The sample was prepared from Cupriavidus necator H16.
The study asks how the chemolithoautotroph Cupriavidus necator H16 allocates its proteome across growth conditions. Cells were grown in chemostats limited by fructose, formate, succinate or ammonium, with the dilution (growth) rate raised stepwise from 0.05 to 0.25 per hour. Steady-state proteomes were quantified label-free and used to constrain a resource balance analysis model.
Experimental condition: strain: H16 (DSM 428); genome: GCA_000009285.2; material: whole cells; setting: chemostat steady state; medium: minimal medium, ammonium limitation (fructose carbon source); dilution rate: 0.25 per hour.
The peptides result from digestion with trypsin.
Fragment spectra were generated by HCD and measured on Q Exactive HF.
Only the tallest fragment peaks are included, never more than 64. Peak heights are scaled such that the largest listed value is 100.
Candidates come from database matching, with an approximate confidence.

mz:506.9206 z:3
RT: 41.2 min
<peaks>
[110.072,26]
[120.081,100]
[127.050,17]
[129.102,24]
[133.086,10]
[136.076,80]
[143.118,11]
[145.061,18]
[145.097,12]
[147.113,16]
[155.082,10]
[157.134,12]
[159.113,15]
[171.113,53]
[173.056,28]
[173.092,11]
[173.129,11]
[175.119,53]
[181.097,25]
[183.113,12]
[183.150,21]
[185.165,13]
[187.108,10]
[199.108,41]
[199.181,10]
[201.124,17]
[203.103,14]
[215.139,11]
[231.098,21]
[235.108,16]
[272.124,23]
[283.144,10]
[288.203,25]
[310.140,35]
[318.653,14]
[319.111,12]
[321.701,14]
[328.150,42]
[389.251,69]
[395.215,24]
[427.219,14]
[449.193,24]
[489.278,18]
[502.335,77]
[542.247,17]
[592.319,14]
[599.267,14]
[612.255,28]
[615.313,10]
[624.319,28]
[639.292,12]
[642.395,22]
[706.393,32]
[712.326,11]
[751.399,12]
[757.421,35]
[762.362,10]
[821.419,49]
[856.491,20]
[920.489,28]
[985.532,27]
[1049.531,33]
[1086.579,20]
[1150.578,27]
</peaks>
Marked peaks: {"175.119": "y1", "288.203": "y2", "389.251": "y3", "502.335": "y4", "706.393": "y6", "821.419": "y7", "920.489": "y8", "1049.531": "y9", "1150.578": "y10", "624.319": "y11++", "173.056": "b2", "272.124": "b3", "599.267": "b6", "642.395": "y6-CH4SO", "757.421": "y7-CH4SO", "856.491": "y8-CH4SO", "985.532": "y9-CH4SO", "1086.579": "y10-CH4SO", "592.319": "y11-CH4SO++", "615.313": "y11-H2O++", "145.061": "a2", "310.140": "int. PTE-H2O", "328.150": "int. PTE", "427.219": "int. VPTE", "542.247": "int. PTEVD"}
Putative peptide: GDVPTEVDGM(ox)LTLR
Confidence: very strong, 99%
Modified residues: oxidation on M10
Error: +0.3 ppm
Share of listed intensity explained: 49%
Bonds covered: 11 of 13
Source protein: Polyisoprenoid-binding protein (H16_A3121, Q0K725)
Observed mass: 1517.740 Da